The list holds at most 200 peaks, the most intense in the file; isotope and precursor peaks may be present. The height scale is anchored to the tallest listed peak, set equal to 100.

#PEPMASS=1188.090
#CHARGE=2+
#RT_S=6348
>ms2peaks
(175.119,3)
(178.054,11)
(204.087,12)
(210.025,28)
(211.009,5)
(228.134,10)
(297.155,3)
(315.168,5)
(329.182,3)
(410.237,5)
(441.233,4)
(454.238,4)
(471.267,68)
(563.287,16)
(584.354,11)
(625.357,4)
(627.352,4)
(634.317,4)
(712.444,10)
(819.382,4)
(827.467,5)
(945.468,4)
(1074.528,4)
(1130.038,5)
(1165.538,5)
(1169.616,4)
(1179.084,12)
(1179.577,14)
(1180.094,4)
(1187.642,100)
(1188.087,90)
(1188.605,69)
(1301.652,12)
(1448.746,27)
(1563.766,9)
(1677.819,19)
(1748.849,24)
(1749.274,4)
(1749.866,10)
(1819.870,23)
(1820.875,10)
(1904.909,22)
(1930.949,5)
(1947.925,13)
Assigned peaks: 175.119 y1 | 228.134 b2 | 297.155 b3-H2O | 315.168 b3 | 329.182 internal QSI | 410.237 b4-H2O | 454.238 y4-NH3 | 471.267 y4 | 584.354 y5 | 627.352 b6 | 712.444 y6 | 827.467 y7 | 1074.528 b10 | 1130.038 y20-NH3²⁺ | 1169.616 y10-H2O | 1179.084 precursor-H2O²⁺ | 1179.577 precursor-H2O²⁺ iso1 | 1301.652 y11 | 1448.746 y12 | 1563.766 y13 | 1677.819 y14 | 1748.849 y15 | 1749.866 y15 iso1 | 1819.870 y16 | 1820.875 y16 iso1 | 1904.909 b17 | 1930.949 y17-NH3 | 1947.925 y17
Rank 1: VQSIQAANDFNSC[Carbamidomethyl]LDKIPAQR
Probability correct: 99%
Could also be: none close
PTMs: carbamidomethylation on C13
Elemental formula: C100H163N31O34S
Explained intensity: 49%
Cleavages seen: 14 of 20
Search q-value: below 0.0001
Residues the ladder does not order: V1-Q2, N11-L14, P18-Q20

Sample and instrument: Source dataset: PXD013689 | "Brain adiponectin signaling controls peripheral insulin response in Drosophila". The sample under study is from Drosophila melanogaster. The sample: material: whole larvae lysate; extract: anti-Myc immunoprecipitation. Digested with trypsin. MS instrument: Q Exactive.